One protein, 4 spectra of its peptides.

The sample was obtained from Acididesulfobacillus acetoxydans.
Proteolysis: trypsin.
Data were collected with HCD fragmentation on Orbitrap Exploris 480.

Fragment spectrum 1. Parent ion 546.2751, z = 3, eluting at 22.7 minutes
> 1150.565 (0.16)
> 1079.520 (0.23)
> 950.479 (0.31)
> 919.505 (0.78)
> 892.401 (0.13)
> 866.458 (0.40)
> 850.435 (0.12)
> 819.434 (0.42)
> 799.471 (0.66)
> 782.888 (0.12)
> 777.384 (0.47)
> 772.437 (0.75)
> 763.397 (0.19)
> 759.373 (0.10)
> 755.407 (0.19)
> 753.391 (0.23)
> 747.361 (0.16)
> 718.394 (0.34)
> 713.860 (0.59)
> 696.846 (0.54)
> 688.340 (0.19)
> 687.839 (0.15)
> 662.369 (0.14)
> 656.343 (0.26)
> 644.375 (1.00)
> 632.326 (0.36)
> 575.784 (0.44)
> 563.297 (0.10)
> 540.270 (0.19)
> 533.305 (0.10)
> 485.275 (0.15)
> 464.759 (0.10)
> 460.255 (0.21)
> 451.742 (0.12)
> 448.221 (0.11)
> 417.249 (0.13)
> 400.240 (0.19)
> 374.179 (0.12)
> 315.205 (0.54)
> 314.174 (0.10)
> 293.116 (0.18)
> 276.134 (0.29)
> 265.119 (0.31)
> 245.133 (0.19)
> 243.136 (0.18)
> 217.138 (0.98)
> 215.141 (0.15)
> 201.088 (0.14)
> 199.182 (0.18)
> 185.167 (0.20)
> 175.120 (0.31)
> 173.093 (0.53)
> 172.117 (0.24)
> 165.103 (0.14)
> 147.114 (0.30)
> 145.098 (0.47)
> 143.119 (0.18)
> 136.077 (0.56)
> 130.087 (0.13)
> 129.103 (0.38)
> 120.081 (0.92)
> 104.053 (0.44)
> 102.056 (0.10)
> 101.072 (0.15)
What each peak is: 217.138: a2; 696.846: y12++; 104.053: imm. M; 575.784: y10++; 819.434: y7; 129.103: y1-H2O; 632.326: y11++; 718.394: y6; 950.479: y8; 147.114: y1; 753.391: y13++; 1079.520: y9; 245.133: b2; 688.340: y12-NH3++; 540.270: y9++; 1150.565: y10; 101.072: imm. Q; 687.839: y12-H2O++; 130.087: y1-NH3; 374.179: b3; 314.174: internal-ELA; 102.056: imm. E; 533.305: y4
Best match: MLELAEMTGQTREK
How sure: 99%
Looks chimeric with: TAFQVQLER (2+, m/z 546.30): 173.093: b2; 175.120: y1; 417.249: y3; 448.221: b4; 644.375: y5; 772.437: y6; 919.505: y7

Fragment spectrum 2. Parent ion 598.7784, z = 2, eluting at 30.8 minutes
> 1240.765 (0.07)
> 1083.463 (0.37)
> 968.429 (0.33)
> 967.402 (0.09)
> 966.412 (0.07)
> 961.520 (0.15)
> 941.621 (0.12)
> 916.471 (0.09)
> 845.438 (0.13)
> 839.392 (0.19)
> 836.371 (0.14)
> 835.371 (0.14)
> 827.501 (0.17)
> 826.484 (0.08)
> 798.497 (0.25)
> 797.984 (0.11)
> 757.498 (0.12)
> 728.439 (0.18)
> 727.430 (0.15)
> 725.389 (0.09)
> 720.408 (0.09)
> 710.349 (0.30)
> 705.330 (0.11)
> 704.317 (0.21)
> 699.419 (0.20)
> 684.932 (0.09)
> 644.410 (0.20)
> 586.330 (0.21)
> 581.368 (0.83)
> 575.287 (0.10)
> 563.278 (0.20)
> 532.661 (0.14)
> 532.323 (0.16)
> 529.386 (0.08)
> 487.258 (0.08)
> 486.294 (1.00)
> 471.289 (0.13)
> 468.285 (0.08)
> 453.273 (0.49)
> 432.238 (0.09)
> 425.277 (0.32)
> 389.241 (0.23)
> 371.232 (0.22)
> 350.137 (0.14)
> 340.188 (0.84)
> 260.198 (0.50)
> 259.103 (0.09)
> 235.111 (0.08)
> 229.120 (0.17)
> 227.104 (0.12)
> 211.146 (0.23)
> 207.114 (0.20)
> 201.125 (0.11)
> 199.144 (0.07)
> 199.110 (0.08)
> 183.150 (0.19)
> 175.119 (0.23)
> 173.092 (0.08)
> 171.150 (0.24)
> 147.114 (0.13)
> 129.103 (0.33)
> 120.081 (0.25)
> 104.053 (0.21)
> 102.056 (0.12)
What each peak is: 1083.463: y8; 968.429: y7; 710.349: y5; 120.081: imm. F; 175.119: y1; 104.053: imm. M; 563.278: y4; 839.392: y6; 229.120: b2; 102.056: imm. E; 201.125: a2; 432.238: y3
Best match: IDEEFMAWR
How sure: 99%
Looks chimeric with: VVPEKDALALIDLKIR (3+, m/z 598.37): 199.144: b2; 529.386: y4; 644.410: y5; 757.498: y6; 941.621: y8; 1240.765: y11

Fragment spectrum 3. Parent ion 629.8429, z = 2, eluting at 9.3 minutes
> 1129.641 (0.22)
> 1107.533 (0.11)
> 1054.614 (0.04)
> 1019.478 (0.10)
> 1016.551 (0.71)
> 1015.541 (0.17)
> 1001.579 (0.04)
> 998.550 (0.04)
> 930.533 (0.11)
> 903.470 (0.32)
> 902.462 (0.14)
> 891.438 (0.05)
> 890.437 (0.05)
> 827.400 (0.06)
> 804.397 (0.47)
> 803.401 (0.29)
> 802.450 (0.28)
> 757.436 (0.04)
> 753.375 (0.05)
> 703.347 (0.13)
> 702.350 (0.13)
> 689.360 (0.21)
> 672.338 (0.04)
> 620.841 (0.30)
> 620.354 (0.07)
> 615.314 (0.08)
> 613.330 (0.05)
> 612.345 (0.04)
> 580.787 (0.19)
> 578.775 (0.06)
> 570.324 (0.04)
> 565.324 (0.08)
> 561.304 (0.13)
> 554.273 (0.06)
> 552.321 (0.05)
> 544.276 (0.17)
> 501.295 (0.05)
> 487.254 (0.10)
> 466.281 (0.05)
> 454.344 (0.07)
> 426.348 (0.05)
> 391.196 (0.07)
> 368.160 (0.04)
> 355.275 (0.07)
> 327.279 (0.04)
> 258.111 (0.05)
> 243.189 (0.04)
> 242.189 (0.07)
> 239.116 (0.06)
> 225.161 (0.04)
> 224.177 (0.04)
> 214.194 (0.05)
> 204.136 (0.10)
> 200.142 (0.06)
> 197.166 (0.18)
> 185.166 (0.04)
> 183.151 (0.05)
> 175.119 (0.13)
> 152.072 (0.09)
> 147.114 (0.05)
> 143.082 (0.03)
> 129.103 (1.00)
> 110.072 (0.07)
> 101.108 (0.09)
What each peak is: 620.841: precursor-H2O++; 802.450: y7; 1129.641: y11; 689.360: y6; 544.276: y5-NH3; 561.304: y5; 175.119: y1; 930.533: y8; 487.254: y4-NH3; 101.108: imm. K; 565.324: y11++; 391.196: y3; 501.295: y9++; 258.111: b3; 552.321: b6-H2O; 1054.614: y10-H2O; 570.324: b6; 1001.579: y9; 672.338: y6-NH3
Best match: EGAAKIQGISER
How sure: 99%
Looks chimeric with: KILVTSAGPGEGK (2+, m/z 628.87): 147.114: y1; 204.136: y2; 242.189: b2; 355.275: b3; 454.344: b4; 615.314: y7; 702.350: y8; 902.462: y10

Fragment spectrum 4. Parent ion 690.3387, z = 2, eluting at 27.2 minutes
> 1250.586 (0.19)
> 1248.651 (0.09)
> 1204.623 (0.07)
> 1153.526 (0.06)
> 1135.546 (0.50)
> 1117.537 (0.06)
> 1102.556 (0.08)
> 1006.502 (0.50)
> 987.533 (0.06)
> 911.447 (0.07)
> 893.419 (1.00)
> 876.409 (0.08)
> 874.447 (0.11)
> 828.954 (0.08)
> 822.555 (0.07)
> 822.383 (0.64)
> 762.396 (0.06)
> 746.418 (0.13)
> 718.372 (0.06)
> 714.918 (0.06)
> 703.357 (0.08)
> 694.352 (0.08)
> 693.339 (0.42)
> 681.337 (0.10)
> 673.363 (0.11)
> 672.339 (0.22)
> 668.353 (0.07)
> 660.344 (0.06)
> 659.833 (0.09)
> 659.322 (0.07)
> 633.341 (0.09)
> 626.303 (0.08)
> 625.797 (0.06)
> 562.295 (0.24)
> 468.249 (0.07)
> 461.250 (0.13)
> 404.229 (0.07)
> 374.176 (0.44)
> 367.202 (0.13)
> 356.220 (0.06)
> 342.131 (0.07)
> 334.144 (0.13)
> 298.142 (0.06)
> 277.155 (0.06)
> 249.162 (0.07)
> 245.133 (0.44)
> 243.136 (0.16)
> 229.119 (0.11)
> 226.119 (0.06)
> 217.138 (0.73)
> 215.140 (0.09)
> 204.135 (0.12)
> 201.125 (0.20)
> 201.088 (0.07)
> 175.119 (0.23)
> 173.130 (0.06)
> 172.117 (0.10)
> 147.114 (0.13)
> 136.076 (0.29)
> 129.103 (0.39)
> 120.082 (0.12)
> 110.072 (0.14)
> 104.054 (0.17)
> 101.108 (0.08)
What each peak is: 893.419: y8; 217.138: a2; 822.383: y7; 1135.546: y10; 1006.502: y9; 374.176: b3; 245.133: b2; 693.339: y6; 562.295: y5; 175.119: y1; 104.054: imm. M; 243.136: internal-LE; 461.250: y4; 681.337: precursor-H2O++; 215.140: internal-LE-CO; 404.229: y3; 201.088: internal-AE; 1117.537: y10-H2O; 356.220: internal-LEL
Best match: MLELAEMTGQTR
How sure: 99%
Looks chimeric with: KPDEFFFTYGK (2+, m/z 689.84): 147.114: y1; 204.135: y2; 367.202: y3; 468.249: y4; 1153.526: y9; 1250.586: y10

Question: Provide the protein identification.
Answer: Methyl-accepting chemotaxis protein (DEACI_0123, A0A8S0XUJ7).

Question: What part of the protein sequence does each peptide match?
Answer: IDEEFMAWR (83-91), EGAAKIQGISER (232-243), MLELAEMTGQTR (244-255), MLELAEMTGQTREK (244-257).

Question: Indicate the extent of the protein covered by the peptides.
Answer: The sequence coverage is 35 of 418 residues, equal to 8%.